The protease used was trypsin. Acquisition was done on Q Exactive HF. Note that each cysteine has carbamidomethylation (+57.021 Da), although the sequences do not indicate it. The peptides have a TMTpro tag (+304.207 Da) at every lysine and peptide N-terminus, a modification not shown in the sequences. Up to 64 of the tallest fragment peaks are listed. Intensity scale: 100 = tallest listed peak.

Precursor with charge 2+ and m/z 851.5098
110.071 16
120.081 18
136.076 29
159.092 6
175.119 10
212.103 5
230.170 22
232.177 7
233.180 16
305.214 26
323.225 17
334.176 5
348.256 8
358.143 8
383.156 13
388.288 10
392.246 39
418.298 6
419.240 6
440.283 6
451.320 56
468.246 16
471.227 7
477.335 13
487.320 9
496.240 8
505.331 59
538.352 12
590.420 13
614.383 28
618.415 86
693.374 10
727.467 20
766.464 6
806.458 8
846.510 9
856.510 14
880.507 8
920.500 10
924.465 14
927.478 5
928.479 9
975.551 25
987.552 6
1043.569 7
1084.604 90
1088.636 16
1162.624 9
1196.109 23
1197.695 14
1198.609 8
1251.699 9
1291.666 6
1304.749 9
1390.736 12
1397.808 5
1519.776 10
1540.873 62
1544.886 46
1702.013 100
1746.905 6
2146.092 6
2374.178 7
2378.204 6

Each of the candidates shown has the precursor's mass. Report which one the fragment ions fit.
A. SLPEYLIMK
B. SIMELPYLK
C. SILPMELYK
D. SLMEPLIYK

Candidate C, SILPMELYK.

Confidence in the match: firm
Ions assigned: 136.076 -> imm(Y) | 305.214 -> cleaved tag | 358.143 -> int PME | 392.246 -> b1 | 451.320 -> y1 | 471.227 -> int LPME | 477.335 -> a2 | 487.320 -> b2-H2O | 505.331 -> b2 | 590.420 -> a3 | 614.383 -> y2 | 618.415 -> b3 | 727.467 -> y3 | 846.510 -> b5 | 856.510 -> y4 | 975.551 -> b6 | 987.552 -> y5 | 1084.604 -> y6 | 1088.636 -> b7 | 1197.695 -> y7 | 1251.699 -> b8 | 1702.013 -> precursor